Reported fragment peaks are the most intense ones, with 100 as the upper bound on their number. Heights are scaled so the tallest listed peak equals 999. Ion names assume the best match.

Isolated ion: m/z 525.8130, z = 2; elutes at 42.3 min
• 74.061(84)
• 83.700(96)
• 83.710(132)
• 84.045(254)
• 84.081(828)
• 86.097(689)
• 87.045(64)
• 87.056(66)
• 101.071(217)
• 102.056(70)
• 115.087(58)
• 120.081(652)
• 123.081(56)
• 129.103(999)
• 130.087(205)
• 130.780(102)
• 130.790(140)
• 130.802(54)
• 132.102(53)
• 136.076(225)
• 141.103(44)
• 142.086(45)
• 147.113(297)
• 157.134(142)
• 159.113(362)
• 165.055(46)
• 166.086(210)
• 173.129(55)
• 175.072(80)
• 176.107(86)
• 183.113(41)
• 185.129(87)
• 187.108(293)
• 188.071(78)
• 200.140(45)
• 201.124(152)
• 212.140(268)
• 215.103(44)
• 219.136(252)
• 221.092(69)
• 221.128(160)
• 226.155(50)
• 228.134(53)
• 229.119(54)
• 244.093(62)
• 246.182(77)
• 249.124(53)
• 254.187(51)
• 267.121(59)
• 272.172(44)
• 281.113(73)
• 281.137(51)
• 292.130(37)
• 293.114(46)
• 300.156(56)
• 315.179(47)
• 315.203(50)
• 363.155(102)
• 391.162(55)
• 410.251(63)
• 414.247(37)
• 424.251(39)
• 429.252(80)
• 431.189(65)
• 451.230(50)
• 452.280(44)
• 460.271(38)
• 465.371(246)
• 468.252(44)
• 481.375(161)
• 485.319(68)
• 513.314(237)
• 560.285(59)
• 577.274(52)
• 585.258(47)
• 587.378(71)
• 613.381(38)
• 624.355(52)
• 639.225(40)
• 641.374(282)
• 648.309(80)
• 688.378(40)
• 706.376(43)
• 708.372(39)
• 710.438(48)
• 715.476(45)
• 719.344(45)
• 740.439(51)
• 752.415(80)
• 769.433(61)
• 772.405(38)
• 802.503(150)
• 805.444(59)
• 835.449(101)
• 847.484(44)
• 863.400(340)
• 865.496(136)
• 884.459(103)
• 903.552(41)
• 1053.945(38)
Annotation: 147.11: y1; 246.18: y2; 587.38: y5; 715.48: y6; 802.50: y7; 903.55: y8; 452.28: y8^2+; 249.12: b2; 706.38: b6; 805.44: b7; 129.10: y1-18; 130.09: y1-17; 221.13: a2; 74.06: imm T; 84.05: imm E-18; 84.08: imm K-17; 86.10: imm L/I; 102.06: imm E; 120.08: imm F
Candidate sequences:
#1 FTSKELVVK (confidence 99%)
PTMs: none
Elemental formula: C49H83N11O14
Mass error: -0.6 ppm
Intensity explained: 39%
Bonds covered: 7 of 8
Observed mass: 1049.611 Da

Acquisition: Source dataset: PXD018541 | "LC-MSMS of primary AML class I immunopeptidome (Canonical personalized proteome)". Species: Homo sapiens. Measurement was carried out with no protease digestion. The data come from Q Exactive HF.